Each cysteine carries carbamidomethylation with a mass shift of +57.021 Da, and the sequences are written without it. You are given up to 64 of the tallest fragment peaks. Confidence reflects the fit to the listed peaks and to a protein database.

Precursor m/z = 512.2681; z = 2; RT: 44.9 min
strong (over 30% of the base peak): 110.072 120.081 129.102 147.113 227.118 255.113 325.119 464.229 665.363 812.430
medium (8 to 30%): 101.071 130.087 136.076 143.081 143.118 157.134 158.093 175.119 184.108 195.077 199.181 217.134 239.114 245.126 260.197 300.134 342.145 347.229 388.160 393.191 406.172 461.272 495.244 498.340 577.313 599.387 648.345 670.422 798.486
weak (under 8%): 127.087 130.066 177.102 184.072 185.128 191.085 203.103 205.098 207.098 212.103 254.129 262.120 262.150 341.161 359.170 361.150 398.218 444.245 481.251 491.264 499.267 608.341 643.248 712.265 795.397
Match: NPFGFNSLK [very high]
Modified residues: none
Elemental formula: C48H70N12O13
Theoretical neutral mass: 1022.5185 Da
Mass error: +3.0 ppm
Share of listed intensity explained: 43%
Bond coverage: 7 of 8
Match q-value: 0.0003
Protein: Metallo-beta-lactamase (TPE_1734, S6A0J0)
Protein positions: 313-321
Precursor neutral mass: 1022.522 Da
Identified fragments: 120.081 -> imm(F) | 129.102 -> y1-H2O | 130.087 -> y1-NH3 | 147.113 -> y1 | 184.108 -> a2 | 195.077 -> b2-NH3 | 212.103 -> b2 | 260.197 -> y2 | 341.161 -> b3-H2O | 342.145 -> b3-NH3 | 347.229 -> y3 | 359.170 -> b3 | 406.172 -> int GFNS | 444.245 -> y4-NH3 | 461.272 -> y4 | 608.341 -> y5 | 665.363 -> y6 | 795.397 -> y7-NH3 | 812.430 -> y7
Apparently also in the isolation window: FLHTLNGTAIAMSR (3+, m/z 511.27): 175.119 -> y1 | 262.150 -> y2 | 393.191 -> y3 | 398.218 -> b3 | 464.229 -> y4 | 499.267 -> b4 | 577.313 -> y5

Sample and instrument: Sample details: organism: Treponema pedis; material: cell pellet. Proteolysis was carried out with trypsin. Spectra from Q Exactive.